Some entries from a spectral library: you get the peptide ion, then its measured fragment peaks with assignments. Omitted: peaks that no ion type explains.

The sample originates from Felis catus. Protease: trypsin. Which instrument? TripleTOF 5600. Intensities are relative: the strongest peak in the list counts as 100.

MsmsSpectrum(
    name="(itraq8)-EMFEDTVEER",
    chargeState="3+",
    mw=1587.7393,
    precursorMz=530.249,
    ions=[(877.398, 15, "y(7)"), (748.363, 18, "y(6)"), (633.327, 27, "y(5)"), (565.293, 28, "b(2)"), (537.297, 14, "a(2)"), (532.281, 13, "y(4)"), (434.250, 100, "b(1)"), (433.209, 17, "y(3)"), (406.262, 14, "a(1)"), (304.163, 24, "y(2)"), (277.122, 7, "int FE"), (259.096, 7, "int EE"), (229.121, 8, "int VE"), (175.117, 31, "y(1)"), (104.052, 7, "imm M"), (102.054, 7, "imm E")]
)
Reliability: firm

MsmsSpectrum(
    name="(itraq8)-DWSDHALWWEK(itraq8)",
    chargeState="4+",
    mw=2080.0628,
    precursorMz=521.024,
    ions=[(1016.470, 21, "b(6)"), (945.435, 57, "b(5)"), (917.444, 34, "a(5)"), (808.378, 88, "b(4)"), (606.329, 7, "b(2)"), (580.365, 12, "y(2)"), (562.344, 8, "y(2)-H2O"), (451.317, 49, "y(1)"), (420.246, 41, "b(1)"), (253.094, 8, "int DH"), (159.092, 100, "imm W"), (110.072, 62, "imm H")]
)
Reliability: good

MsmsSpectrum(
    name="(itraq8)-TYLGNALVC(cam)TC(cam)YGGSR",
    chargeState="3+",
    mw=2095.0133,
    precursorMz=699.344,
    ions=[(1397.743, 20, "b(10)"), (1059.419, 67, "y(9)"), (1037.585, 19, "b(7)"), (960.354, 93, "y(8)"), (924.503, 100, "b(6)"), (853.486, 99, "b(5)"), (800.328, 41, "y(7)"), (739.438, 40, "b(4)"), (682.413, 48, "b(3)"), (569.316, 69, "b(2)"), (539.250, 22, "y(5)"), (406.258, 50, "b(1)"), (376.199, 17, "y(4)"), (175.120, 51, "y(1)"), (158.092, 21, "y(1)-NH3"), (136.076, 27, "imm Y"), (133.042, 17, "imm C(cam)")]
)
Reliability: firm